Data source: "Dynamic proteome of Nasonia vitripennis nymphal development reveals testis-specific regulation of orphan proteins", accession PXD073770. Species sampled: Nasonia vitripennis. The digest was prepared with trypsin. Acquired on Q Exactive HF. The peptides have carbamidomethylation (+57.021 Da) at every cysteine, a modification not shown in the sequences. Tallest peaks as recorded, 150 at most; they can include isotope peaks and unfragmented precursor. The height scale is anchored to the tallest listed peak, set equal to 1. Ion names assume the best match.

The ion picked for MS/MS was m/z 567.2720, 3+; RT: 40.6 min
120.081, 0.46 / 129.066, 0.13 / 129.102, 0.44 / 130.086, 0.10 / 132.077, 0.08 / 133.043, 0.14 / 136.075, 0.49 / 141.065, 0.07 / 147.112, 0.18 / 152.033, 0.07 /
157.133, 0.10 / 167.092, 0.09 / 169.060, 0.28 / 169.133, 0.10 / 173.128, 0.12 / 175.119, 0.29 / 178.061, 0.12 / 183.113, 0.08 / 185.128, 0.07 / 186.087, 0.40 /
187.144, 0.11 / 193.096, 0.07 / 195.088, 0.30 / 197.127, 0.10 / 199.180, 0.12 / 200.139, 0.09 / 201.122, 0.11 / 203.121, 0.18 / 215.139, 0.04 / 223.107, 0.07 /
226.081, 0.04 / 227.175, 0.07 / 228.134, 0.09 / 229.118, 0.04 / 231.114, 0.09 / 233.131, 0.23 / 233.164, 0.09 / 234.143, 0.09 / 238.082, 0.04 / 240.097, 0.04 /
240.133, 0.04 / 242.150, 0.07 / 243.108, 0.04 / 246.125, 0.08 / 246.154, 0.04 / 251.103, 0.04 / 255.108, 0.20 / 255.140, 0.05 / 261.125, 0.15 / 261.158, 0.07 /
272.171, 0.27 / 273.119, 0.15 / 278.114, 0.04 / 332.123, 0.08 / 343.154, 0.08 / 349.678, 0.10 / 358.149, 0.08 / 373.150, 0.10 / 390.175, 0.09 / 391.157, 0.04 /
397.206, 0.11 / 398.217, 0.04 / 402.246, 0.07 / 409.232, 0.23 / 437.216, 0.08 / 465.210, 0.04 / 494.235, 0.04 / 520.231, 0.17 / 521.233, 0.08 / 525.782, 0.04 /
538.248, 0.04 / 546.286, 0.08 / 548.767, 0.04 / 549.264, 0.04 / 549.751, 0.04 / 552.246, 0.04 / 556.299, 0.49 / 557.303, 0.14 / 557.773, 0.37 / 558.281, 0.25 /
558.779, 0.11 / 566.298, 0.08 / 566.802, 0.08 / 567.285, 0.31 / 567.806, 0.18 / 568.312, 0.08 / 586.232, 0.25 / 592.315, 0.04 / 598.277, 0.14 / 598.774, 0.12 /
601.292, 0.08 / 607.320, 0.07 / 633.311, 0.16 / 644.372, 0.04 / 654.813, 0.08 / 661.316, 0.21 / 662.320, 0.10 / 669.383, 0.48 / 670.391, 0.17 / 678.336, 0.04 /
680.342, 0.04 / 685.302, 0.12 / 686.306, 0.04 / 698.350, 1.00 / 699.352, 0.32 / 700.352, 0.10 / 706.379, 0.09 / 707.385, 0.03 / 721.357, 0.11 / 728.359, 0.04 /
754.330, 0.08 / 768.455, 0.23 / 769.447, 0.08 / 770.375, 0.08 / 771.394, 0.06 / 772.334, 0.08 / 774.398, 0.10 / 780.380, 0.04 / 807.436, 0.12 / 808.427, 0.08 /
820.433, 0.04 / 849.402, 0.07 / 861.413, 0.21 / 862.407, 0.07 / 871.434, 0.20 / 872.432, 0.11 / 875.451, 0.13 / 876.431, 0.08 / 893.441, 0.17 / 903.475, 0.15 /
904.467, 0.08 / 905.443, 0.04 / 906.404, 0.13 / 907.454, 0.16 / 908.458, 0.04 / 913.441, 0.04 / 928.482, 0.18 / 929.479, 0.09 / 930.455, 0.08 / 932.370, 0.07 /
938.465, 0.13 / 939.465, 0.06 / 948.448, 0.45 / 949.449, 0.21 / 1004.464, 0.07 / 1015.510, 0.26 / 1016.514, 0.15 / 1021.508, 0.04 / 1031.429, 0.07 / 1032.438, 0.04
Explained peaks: y1 (175.119); y2 (272.171); y3 (409.232); y4 (556.299); y5 (669.383); y6 (768.455); y7 (928.482); y8 (1015.510); b2 (195.088); b3 (358.149); b5 (586.232); b6 (685.302); b6^2+ (343.154); b7 (772.334); b8 (932.370); b9 (1031.429); y2-NH3 (255.140); b7-H2O (754.330); a2 (167.092); internal-LFH (398.217); imm. F (120.081); imm. C(cam) (133.043); imm. Y (136.075); y4 M+1 (557.303); y5 M+1 (670.391); b6 M+1 (686.306); y7 M+1 (929.479); y8 M+1 (1016.514); b9 M+1 (1032.438)
Shortlist: {"GHYNNVSCVLFHPR": "90%"}
Molecular formula: C75H110N24O20S | Calculated mass: 1698.8049 Da | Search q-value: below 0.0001 | Source protein: Coatomer subunit alpha (A0A7M7H8T3) | Location: 249-262 | Species: Nasonia vitripennis | Neutral mass: 1698.794 Da